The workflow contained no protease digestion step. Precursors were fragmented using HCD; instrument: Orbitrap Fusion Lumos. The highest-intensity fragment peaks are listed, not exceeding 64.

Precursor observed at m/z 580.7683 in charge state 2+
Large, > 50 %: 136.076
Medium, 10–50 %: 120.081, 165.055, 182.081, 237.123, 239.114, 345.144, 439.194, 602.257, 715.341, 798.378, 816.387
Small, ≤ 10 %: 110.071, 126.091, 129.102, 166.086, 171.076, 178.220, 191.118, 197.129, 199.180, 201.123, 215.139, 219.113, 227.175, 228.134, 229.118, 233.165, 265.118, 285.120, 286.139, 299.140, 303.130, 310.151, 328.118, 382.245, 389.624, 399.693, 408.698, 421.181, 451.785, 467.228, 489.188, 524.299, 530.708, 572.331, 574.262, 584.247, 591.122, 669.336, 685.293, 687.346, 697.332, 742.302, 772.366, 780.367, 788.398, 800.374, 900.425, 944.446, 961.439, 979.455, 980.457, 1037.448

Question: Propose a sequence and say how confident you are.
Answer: HTAEYLTYY
Match probability: 99%
Lower-ranked matches: none found

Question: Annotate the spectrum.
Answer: 182.081 is y1; 345.144 is y2; 239.114 is b2; 310.151 is b3; 439.194 is b4; 602.257 is b5; 715.341 is b6; 816.387 is b7; 408.698 is b7++; 979.455 is b8; 421.181 is b4-H2O; 584.247 is b5-H2O; 697.332 is b6-H2O; 798.378 is b7-H2O; 399.693 is b7-H2O++; 961.439 is b8-H2O; 574.262 is a5; 687.346 is a6; 788.398 is a7; 197.129 is internal LT-H2O; 215.139 is internal LT; 237.123 is internal TY-CO; 265.118 is internal TY; 110.071 is imm. H; 136.076 is imm. Y; 980.457 is b8 isotope

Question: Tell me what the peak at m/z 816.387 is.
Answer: Peak at m/z 816.387, assigned b7: the first 7 residues (HTAEYLT), charge 1+.

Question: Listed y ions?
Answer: y1 and y2.

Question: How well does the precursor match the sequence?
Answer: A theoretical m/z of 580.7666 puts the error at +3.0 ppm.

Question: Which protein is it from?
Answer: Proton myo-inositol cotransporter (SLC2A13, Q96QE2), residues 565 to 573.